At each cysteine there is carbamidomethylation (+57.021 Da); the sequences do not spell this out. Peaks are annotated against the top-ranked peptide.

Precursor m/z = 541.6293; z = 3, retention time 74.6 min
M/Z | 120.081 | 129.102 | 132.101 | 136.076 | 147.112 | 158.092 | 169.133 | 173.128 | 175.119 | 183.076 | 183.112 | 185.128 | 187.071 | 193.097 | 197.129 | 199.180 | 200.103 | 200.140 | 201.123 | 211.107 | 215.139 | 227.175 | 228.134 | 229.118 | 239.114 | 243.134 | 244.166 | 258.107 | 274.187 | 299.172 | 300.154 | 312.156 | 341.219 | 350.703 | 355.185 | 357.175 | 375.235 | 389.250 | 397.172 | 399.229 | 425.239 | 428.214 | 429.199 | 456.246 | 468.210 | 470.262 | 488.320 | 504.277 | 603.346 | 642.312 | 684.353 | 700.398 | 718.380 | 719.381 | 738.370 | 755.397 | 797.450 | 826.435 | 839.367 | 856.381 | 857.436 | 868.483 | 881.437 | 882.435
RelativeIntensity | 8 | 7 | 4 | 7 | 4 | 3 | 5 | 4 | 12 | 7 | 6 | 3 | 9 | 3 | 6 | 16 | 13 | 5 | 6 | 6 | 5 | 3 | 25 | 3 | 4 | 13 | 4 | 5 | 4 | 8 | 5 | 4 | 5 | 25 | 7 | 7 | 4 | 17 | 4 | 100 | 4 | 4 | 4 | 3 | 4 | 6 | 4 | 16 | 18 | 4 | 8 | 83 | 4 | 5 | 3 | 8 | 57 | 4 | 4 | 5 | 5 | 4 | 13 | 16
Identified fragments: 175.119 = y1 +R, 389.250 = y3 +LT, 504.277 = y4 +D, 603.346 = y5 +V, 700.398 = y6 +P, 350.703 = y6^2, 797.450 = y7 +P, 399.229 = y7^2, 868.483 = y8 +A, 228.134 = b2 +LN, 341.219 = b3 +I, 470.262 = b4 +E, 684.353 = b6 +VD, 755.397 = b7 +A, 826.435 = b8 +A, 158.092 = y1-NH3, 211.107 = b2-NH3, 738.370 = b7-NH3, 200.140 = a2, 169.133 = internal PV-CO, 187.071 = internal DA, 197.129 = internal PV, 201.123 = internal EV-CO, 215.139 = internal LT, 229.118 = internal EV, 243.134 = internal IE, 258.107 = internal DAA, 312.156 = internal PVD, 357.175 = internal NIE, 425.239 = internal PVDL, 456.246 = internal NIEV
Sequences that fit: {"LNIEVDAAPPVDLTR": 0.99}
Formula: C71H119N19O24; Calculated monoisotopic mass: 1621.8675 Da; Error: -0.9 ppm; Matched intensity: 71%; Backbone bonds with an ion: 11 of 14; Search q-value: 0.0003; Taxon: Homo sapiens; Neutral mass: 1621.866 Da

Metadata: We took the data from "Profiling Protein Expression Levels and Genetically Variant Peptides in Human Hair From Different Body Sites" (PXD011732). organism=Homo sapiens. Protein cleavage by trypsin. Fragmentation by HCD; spectra measured on Q Exactive.